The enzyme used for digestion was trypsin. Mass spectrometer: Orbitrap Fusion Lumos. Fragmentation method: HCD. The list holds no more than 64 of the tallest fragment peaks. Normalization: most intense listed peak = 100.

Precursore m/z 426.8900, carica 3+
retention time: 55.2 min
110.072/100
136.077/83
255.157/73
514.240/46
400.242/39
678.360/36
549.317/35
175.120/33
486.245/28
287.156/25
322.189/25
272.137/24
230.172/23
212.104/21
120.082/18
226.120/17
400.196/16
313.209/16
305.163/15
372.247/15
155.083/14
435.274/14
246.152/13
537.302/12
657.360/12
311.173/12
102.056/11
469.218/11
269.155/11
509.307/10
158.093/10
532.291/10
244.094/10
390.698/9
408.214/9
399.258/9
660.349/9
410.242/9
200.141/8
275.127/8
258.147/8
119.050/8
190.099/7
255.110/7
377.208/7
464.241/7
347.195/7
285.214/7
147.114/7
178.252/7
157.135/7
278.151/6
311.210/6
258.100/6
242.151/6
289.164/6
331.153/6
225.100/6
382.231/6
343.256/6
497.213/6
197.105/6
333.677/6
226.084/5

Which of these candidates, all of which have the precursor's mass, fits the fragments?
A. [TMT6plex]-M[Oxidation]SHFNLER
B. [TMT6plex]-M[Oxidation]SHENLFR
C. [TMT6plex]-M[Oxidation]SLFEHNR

[TMT6plex]-M[Oxidation]SHENLFR, listed as B. b and y ions matched to peaks: 5 for A, 8 for B and 5 for C.

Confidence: 99%
Interpreted peaks: 102.056 = Imm-E, 110.072 = Imm-H, 120.082 = Imm-F, 158.093 = y1-NH3, 175.120 = y1, 230.172 = whole tag, 305.163 = y2-NH3, 322.189 = y2, 377.208 = b1, 400.242 = b2-CH4SO, 408.214 = y6++, 435.274 = y3, 464.241 = b2, 532.291 = y4-NH3, 537.302 = b3-CH4SO, 549.317 = y4, 660.349 = y5-H2O, 678.360 = y5